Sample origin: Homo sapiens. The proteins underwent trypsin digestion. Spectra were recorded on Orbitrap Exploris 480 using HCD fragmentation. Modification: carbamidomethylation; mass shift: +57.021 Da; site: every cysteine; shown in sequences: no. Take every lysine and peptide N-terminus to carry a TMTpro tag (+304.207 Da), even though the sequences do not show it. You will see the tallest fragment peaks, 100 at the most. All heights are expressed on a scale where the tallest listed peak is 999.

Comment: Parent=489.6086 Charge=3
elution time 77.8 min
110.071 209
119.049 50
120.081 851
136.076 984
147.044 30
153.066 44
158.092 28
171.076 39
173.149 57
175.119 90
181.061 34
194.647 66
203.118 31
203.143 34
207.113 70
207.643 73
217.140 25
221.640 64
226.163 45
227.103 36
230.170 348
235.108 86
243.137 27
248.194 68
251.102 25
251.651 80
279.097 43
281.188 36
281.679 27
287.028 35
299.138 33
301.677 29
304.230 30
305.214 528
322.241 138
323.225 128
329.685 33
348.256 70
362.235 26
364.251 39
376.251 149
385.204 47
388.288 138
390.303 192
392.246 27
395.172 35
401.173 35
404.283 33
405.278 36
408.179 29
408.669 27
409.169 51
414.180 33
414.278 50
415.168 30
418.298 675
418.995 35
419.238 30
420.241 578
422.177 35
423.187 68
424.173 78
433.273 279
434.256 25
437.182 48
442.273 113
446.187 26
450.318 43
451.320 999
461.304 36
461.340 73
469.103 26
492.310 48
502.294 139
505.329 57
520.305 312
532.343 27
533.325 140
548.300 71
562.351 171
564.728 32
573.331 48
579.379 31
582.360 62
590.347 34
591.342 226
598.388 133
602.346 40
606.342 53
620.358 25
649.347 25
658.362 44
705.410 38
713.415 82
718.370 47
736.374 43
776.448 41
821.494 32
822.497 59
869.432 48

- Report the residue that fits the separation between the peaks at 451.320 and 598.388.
  Spacing 147.068 -> phenylalanine (F), residue mass 147.068.

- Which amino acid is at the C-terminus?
  Lysine (K)

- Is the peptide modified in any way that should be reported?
  No, there is none to report.

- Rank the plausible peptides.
  QSAYDFK (0.99)

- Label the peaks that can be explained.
  y1 = 451.32 | y1 2+ = 226.16 | y2 = 598.39 | y3 = 713.42 | b1 = 433.27 | b2 = 520.31 | b3 = 591.34 | b5 = 869.43 | b2-H2O = 502.29 | b3-H2O = 573.33 | a1 = 405.28 | a2 = 492.31 | imm F = 120.08 | imm Y = 136.08 | cleaved tag = 305.21

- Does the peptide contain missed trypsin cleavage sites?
  Missed cleavages: none.

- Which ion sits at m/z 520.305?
  m/z 520.305 is identified as b2, representing the first 2 residues (QS), charge 1+.

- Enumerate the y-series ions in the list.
  y1, y2 and y3.